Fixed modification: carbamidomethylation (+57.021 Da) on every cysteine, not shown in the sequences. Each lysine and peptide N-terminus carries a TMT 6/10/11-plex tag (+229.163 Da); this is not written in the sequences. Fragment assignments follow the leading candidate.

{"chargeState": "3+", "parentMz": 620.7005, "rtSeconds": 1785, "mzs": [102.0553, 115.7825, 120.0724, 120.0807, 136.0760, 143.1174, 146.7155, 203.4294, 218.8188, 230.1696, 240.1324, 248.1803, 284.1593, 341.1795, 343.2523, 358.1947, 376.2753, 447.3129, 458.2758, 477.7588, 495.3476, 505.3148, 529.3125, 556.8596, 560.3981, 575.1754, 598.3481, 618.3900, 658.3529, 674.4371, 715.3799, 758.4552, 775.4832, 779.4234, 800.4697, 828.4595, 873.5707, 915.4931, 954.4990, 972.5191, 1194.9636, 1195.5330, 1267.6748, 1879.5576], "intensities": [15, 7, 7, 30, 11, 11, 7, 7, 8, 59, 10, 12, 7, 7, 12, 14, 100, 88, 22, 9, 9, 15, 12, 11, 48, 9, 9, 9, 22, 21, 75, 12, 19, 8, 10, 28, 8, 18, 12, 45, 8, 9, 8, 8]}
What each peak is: 376.2753 y1, 447.3129 y2, 560.3981 y3, 674.4371 y4, 775.4832 y5, 343.2523 b1, 458.2758 b2, 529.3125 b3, 658.3529 b4, 715.3799 b5, 828.4595 b6, 915.4931 b7, 972.5191 b8, 758.4552 y5-NH3, 954.4990 b8-H2O, 800.4697 a6, 102.0553 imm E, 230.1696 intact tag
Rank 1: IDAEGLSGLTNLAK
ID confidence: high
Calculated monoisotopic mass: 1859.0770 Da
Mass error: +1.4 ppm
Share of listed intensity explained: 71%
Bonds covered: 13 of 13
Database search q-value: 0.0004
Organism: Gallus gallus
Order taken from the database: none

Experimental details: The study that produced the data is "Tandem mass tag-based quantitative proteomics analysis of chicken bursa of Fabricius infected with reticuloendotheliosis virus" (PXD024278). Sample source (organism): Gallus gallus. Digested with trypsin. The fragmentation method was HCD, and the measurements were made on Q Exactive Plus.